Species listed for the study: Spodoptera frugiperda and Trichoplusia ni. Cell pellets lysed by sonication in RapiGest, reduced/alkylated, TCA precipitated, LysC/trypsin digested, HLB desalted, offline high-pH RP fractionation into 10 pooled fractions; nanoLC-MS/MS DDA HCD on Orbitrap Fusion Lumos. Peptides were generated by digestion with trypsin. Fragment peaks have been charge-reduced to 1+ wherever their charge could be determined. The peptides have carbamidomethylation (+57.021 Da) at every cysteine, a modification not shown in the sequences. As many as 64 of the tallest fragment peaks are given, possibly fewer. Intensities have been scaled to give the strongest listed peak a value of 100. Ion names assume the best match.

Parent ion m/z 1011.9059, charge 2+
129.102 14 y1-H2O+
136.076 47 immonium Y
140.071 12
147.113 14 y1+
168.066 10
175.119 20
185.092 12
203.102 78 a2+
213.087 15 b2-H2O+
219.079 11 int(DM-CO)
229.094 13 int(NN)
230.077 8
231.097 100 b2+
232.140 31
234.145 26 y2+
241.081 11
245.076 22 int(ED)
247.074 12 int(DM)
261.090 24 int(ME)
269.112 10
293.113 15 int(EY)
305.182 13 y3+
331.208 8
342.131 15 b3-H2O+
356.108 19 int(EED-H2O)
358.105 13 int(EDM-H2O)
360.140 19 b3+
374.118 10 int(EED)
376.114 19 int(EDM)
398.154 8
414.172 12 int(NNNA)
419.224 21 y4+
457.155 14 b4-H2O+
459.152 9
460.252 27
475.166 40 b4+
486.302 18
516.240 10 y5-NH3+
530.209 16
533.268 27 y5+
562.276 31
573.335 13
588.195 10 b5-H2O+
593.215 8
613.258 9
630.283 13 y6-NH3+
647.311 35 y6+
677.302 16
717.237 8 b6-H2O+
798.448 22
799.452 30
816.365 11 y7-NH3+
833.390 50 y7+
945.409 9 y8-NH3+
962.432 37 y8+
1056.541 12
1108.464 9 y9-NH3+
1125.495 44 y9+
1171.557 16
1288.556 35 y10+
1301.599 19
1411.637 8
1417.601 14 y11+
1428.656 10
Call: TEEDMEYYEWNNNASK
Probability correct: 99%
PTMs: none
Precursor error: +1.2 ppm
Bond coverage: 14 of 15
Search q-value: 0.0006
Residues the ladder does not order: T1-E2